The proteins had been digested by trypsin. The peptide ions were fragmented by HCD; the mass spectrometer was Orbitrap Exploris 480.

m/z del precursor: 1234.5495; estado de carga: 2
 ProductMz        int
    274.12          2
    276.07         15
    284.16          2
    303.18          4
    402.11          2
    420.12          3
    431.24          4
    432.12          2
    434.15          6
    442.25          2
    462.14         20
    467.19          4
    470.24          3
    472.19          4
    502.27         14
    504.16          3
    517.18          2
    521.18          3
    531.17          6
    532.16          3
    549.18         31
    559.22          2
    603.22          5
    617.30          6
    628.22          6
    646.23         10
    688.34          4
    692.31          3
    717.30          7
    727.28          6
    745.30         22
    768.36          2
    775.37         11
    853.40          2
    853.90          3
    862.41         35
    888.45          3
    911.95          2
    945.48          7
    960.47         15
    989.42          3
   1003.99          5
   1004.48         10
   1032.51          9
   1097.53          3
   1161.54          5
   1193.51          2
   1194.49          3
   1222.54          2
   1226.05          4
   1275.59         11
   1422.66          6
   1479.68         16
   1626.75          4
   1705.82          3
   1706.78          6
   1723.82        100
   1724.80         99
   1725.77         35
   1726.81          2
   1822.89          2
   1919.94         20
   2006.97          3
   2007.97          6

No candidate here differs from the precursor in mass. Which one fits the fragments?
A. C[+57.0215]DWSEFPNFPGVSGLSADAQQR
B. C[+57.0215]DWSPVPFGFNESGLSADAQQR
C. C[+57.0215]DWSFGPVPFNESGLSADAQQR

Answer B: C[+57.0215]DWSPVPFGFNESGLSADAQQR.

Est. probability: 0.99
Annotation:
274.12,internal WS
276.07,b2
284.16,internal SPV
303.18,y2
431.24,y3
434.15,a3
462.14,b3
470.24,internal WSPV
502.27,y4
521.18,a4
531.17,b4-H2O
549.18,b4
617.30,y5
628.22,b5-H2O
646.23,b5
688.34,y6
692.31,internal PFGFNE
717.30,a6
727.28,b6-H2O
745.30,b6
775.37,y7
853.40,y16-H2O^2
853.90,y16-NH3^2
862.41,y16^2
888.45,y8
911.95,y17^2
945.48,y9
960.47,y18^2
989.42,b8
1003.99,y19^2
1004.48,y19^2 iso1
1032.51,y10
1161.54,y11
1193.51,b10
1226.05,parent-NH3^2
1275.59,y12
1422.66,y13
1479.68,y14
1626.75,y15
1705.82,y16-H2O
1706.78,y16-NH3
1723.82,y16
1822.89,y17
1919.94,y18
2006.97,y19
2007.97,y19 iso1